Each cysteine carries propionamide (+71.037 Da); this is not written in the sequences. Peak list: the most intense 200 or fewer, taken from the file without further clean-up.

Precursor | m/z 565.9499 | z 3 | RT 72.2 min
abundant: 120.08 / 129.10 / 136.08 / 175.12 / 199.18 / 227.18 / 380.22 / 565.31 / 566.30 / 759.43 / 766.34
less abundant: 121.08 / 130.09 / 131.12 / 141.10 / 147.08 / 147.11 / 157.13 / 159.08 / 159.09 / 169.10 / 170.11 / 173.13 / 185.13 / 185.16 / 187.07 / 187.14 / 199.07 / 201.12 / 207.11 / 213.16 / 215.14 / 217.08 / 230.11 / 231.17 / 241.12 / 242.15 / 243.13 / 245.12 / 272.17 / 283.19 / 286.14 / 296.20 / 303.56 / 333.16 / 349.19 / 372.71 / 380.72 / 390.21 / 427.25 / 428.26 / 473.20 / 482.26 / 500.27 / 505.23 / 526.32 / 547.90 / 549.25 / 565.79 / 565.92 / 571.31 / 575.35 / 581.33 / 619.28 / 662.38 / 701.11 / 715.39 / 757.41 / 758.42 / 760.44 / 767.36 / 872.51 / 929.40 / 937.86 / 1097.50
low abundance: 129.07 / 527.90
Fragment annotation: 120.08 immonium F, 121.08 immonium F+i, 136.08 immonium Y, 159.08 a2, 175.12 y1, 187.07 b2, 286.14 b3, 390.21 y3, 482.26 b5-18, 500.27 b5, 505.23 y4, 549.25 y9^2, 581.33 b6-18, 619.28 y5, 766.34 y6, 929.40 y7, 1097.50 y9
Possible sequences:
1. N[Deamidated]AVITVPAYFNDSQR - 0.98
Modifications: deamidation on N1
Error: +0.9 ppm
Intensity explained: 30%
Bond coverage: 10 of 14
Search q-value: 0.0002
Observed mass: 1694.828 Da
Stretches of unproven order: N1-A2, I4-T5, P7-A8, S13-Q14

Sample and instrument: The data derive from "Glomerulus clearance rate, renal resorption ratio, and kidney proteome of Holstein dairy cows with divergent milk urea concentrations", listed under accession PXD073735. The sample was obtained from Bos taurus. Sample details: strain: German Holstein; material: kidney cortex and medulla; medium: total mixed ration, 15% crude protein. Digest: trypsin. Instrument | Q Exactive HF.